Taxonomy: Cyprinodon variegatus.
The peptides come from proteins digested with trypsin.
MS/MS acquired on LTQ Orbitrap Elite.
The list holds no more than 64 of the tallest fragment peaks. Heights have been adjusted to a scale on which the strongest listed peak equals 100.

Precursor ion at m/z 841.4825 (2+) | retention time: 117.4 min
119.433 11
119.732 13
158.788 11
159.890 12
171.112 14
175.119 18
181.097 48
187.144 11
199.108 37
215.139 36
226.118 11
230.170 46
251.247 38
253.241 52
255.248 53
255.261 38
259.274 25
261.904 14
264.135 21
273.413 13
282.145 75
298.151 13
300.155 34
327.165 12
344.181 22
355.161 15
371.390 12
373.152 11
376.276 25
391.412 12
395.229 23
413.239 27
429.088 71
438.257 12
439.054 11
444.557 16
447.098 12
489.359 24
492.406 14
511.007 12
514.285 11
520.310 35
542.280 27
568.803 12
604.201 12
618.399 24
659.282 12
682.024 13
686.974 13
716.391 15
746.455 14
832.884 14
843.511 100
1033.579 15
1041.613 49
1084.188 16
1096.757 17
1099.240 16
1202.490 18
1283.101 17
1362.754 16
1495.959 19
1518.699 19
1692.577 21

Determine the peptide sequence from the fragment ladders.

The 2+ precursor ion, m/z 841.4825, has neutral mass 1680.950 Da.

y series from the C-terminal end, starting value H2O + H+ (19.018):
y1 376.276: +357.258 = K(+229.16)
y2 489.359: +113.083 = L/I
y3 618.399: +129.040 = E
y4 746.455: +128.056 = Q
y5 843.511: +97.056 = P
y7 1041.613: +198.102 = a gap that may be P + T (this step gives no order)
Mass difference, last y ion to MH+: 640.34 = a gap of unknown composition

Here is the b series, read from the N-terminus and starting from a proton (1.007):
b2 199.108: +198.101 = a gap that may be P + T (this step gives no order)
b3 300.155: +101.047 = T
b4 413.239: +113.084 = L/I
b5 542.280: +129.041 = E

b 542.280 plus y 1041.613 differs from the neutral mass plus two protons by 99.07 = V

The steps fix [198.101 Da]TLEV[198.102 Da]PQELK(tmt), where a mass stands for residues that they leave open. L = Leu or Ile.

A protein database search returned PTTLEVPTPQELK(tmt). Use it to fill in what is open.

The gap of 198.101 is PT, calculated 198.100.
The gap of 198.102 is PT, calculated 198.100.
Peptide mass: 1680.950 Da (calculated).

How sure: almost certain, 99%
Fragment annotation: [(171.112, "a2"), (181.097, "b2-H2O"), (199.108, "b2"), (230.170, "cleaved tag"), (282.145, "b3-H2O"), (300.155, "b3"), (327.165, "int(TPQ)"), (344.181, "int(TLE)"), (355.161, "int(PQE)"), (376.276, "y1"), (395.229, "b4-H2O"), (413.239, "b4"), (489.359, "y2"), (514.285, "a5"), (542.280, "b5"), (618.399, "y3"), (746.455, "y4"), (843.511, "y5"), (1041.613, "y7")]